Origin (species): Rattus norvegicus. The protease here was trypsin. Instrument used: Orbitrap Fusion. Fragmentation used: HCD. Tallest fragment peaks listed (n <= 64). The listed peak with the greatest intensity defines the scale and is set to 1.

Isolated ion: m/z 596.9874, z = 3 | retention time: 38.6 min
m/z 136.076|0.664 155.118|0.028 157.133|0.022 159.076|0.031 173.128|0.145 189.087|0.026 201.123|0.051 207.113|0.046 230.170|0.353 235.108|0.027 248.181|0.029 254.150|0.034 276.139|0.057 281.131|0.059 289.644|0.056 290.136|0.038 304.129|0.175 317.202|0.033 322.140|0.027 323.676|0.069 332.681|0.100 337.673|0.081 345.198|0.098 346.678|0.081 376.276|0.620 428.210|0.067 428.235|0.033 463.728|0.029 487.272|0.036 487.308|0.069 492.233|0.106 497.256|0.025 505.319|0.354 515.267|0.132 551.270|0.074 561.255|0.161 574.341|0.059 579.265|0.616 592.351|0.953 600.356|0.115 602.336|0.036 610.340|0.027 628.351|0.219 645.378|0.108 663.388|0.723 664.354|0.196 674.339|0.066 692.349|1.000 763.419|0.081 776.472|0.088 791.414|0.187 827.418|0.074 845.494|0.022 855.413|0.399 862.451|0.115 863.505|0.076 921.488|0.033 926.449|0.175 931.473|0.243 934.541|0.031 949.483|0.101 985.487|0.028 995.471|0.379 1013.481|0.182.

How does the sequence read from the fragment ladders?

For the precursor at m/z 596.9874 in charge state 3+, the neutral mass is 1787.940 Da.

Start at 19.018 (water plus a proton) and follow the y series from the C-terminus:
y1 376.276: +357.258 = K(+229.16)
y2 505.319: +129.043 = E
y3 592.351: +87.032 = S
y4 663.388: +71.037 = A
y5 776.472: +113.084 = L/I
y6 863.505: +87.033 = S
y7 934.541: +71.036 = A
From the final y ion to the whole peptide (MH+): 854.41 = a gap, left open

b series (read from the N-terminus; start 1.007, a proton):
b1 345.198: +344.191 = D with the terminal +229.16
b2 492.233: +147.035 = M(+15.99)
b3 579.265: +87.032 = S
b4 692.349: +113.084 = L/I
b5 855.413: +163.064 = Y
b6 926.449: +71.036 = A
b7 1013.481: +87.032 = S

Calculated mass 1787.938 Da; matched peptide (tmt)-DM(ox)SLYASLASEK(tmt). The mass differences alone cannot distinguish L from I.

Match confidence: very high
Annotated peaks: 136.076 = imm Y, 159.076 = int AS, 173.128 = int SL-CO, 201.123 = int SL, 207.113 = int YA-CO, 230.170 = tag ion, 235.108 = int YA, 304.129 = int YAS-H2O, 317.202 = a1, 322.140 = int YAS, 345.198 = b1, 376.276 = y1, 428.235 = b2-CH4SO, 487.308 = y2-H2O, 492.233 = b2, 505.319 = y2, 515.267 = b3-CH4SO, 551.270 = a3, 561.255 = b3-H2O, 574.341 = y3-H2O, 579.265 = b3, 592.351 = y3, 628.351 = b4-CH4SO, 645.378 = y4-H2O, 663.388 = y4, 664.354 = a4, 674.339 = b4-H2O, 692.349 = b4, 776.472 = y5, 791.414 = b5-CH4SO, 827.418 = a5, 845.494 = y6-H2O, 855.413 = b5, 862.451 = b6-CH4SO, 863.505 = y6, 926.449 = b6, 934.541 = y7, 949.483 = b7-CH4SO, 985.487 = a7, 995.471 = b7-H2O, 1013.481 = b7